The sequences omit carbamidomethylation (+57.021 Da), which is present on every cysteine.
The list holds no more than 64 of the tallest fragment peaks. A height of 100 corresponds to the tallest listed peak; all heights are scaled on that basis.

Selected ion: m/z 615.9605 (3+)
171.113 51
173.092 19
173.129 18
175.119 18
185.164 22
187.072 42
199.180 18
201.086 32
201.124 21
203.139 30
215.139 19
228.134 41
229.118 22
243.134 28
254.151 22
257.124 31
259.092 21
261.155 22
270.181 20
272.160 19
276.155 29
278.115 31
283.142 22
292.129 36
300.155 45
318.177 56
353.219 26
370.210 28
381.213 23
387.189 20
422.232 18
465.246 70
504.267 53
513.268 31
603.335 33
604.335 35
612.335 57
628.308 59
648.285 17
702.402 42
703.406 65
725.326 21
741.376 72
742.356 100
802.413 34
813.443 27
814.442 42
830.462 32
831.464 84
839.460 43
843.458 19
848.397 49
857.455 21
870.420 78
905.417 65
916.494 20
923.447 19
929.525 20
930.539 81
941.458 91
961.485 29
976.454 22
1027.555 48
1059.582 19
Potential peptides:
#1 KPAESVEEAYNYFGNK | 0.99
Modifications: none | Elemental formula: C83H120N20O28 | Share of listed intensity explained: 33% | Cleavages seen: 10 of 15 | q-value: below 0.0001 | Protein: L-threonylcarbamoyladenylate synthase (aq_651, O66889) | Observed mass: 1844.860 Da | Residues whose order the peaks leave open: K1-S5, N15-K16
Ions assigned: y2 at 261.155, y3 at 318.177, internal-AESV at 387.189, y4 at 465.246, b5 at 513.268, b6 at 612.335, y5 at 628.308, y6-NH3 at 725.326, b7 at 741.376, y6 at 742.356, b8 at 870.420, y7 at 905.417, b9-H2O at 923.447, b9 at 941.458, y8 at 976.454
Probable second peptide in the scan: EGIVQVVVEEK, charge 2, m/z 614.84; its peaks: b2 at 187.072, y2 at 276.155, b3 at 300.155, y4 at 504.267, y5 at 603.335, y6 at 702.402, y7 at 830.462, y8 at 929.525

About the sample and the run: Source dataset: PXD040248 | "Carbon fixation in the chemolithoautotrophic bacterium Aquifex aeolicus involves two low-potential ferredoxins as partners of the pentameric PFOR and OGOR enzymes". Organism(s): Aquifex aeolicus. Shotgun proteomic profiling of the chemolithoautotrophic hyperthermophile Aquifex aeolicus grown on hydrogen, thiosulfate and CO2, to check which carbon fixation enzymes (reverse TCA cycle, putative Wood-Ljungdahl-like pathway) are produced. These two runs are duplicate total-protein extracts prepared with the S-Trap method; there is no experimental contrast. The sample: strain: VF5; material: cells; medium: SME mineral medium with thiosulfate under H2/CO2; time: late exponential phase; extract: total protein extract (5% SDS), S-Trap digestion. Proteolysis was carried out with trypsin. These are HCD spectra acquired on Q Exactive.